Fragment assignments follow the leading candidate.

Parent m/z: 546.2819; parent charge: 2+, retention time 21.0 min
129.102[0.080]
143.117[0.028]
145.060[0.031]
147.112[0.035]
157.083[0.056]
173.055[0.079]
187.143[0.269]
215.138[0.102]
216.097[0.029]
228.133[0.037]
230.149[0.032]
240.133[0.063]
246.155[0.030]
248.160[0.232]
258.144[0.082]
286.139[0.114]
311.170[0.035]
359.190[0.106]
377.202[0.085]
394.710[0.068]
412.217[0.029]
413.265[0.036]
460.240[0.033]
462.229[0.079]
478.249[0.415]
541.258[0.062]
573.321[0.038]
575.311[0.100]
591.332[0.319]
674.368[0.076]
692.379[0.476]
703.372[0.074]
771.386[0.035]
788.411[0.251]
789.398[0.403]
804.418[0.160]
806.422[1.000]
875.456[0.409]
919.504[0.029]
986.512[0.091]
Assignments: y_1 (147.112) | y_2 (248.160) | y_3 (377.202) | y_4 (478.249) | y_5 (591.332) | y_6 (692.379) | y_7 (806.422) | y_8 (919.504) | b_2 (173.055) | b_3 (286.139) | y_1-18 (129.102) | y_2-18 (230.149) | y_3-18 (359.190) | y_4-18 (460.240) | y_5-18 (573.321) | y_6-18 (674.368) | y_7-18 (788.411) | y_7-17 (789.398) | y_7-18^2+ (394.710) | a_2 (145.060) | a_3 (258.144) | internal TL-28 (187.143) | internal TL (215.138) | internal NT (216.097) | internal LN (228.133)
Candidates, best first: {"DGLNTLTETK": "99%"}
PTMs: none
Formula: C45H78N12O19
Precursor error: -1.3 ppm
Matched intensity: 77%
Bonds covered: 8 of 9
Protein match: Sodium/potassium-transporting ATPase alpha chain (SS50377_16656, V6LS57)
Location: 82-91
Protein's organism: Spironucleus salmonicida
Neutral mass: 1090.549 Da

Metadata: Source species: Spironucleus salmonicida. Conditions of this sample: extract: native anti-HA co-immunoprecipitation eluate. Proteolysis was carried out with trypsin. Mass spectrometer used: Orbitrap Fusion Lumos.